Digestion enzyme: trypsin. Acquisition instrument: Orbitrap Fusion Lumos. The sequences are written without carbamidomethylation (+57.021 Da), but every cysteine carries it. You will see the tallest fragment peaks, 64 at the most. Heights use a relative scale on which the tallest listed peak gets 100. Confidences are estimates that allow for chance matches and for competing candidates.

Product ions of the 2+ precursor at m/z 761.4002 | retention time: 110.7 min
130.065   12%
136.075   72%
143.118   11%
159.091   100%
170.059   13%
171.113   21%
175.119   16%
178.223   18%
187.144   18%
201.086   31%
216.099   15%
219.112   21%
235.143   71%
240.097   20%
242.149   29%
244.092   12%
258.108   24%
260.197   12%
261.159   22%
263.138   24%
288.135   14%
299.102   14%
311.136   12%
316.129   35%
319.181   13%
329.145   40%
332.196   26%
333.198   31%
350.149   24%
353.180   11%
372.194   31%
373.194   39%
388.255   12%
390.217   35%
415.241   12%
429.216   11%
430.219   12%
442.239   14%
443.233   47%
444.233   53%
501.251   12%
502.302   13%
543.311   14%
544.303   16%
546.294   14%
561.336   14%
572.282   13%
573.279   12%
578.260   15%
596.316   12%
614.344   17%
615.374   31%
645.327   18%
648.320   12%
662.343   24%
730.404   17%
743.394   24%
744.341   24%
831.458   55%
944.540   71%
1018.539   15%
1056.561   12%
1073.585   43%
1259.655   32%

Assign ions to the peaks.
y2	260.197
y3	388.255
y4	502.302
y6	730.404
y7	831.458
y8	944.540
y9	1073.585
y10	1259.655
b2	263.138
b4	578.260
y9-NH3	1056.561
a2	235.143
WEL internal	429.216
Imm-Y	136.075
Imm-W	159.091

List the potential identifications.
VYWELTDLNQIK (0.99)

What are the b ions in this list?
b2 and b4.

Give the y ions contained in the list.
y2, y3, y4, y6, y7, y8, y9 and y10.

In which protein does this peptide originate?
T-cell immunomodulatory protein (ITFG1, Q8TB96), residues 383 to 394.